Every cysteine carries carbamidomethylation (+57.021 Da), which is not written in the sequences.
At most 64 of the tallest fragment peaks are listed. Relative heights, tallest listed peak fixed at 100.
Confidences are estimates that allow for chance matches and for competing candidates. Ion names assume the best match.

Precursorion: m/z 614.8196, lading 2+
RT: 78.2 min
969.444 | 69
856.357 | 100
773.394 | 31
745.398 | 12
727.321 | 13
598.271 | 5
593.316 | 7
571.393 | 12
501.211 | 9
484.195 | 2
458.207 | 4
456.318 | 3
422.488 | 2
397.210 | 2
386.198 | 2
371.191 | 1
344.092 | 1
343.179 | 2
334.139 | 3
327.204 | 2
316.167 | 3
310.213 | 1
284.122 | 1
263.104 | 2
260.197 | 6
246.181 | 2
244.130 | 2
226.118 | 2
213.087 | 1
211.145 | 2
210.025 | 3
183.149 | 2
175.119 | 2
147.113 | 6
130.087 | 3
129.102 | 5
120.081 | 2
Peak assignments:
ion	m/z
y1	147.113
y2	260.197
b2	386.198
b4	598.271
b5	727.321
b6	856.357
b7	969.444
y1-H2O	129.102
y1-NH3	130.087
int. PD	213.087
Call: (+43.01)-WRPDEEILK (prob. 90%)
PTMs: carbamylation on the N-terminus | Elemental formula: C55H85N15O17 | Precursor error: -0.1 ppm | Backbone bonds with an ion: 6 of 8 | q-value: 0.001 | From protein: RNA-binding protein RO60 (RO60, P10155) | Organism: Homo sapiens | Stretches of unproven order: W1-R2, P3-D4

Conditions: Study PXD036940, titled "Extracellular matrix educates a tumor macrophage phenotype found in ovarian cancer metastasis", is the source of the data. The sample under study is from Homo sapiens. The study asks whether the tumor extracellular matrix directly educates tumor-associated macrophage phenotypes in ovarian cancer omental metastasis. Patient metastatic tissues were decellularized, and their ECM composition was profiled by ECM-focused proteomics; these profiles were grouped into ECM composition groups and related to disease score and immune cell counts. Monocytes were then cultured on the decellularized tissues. Enzyme used for proteolysis: trypsin. Instrument of acquisition: Q Exactive.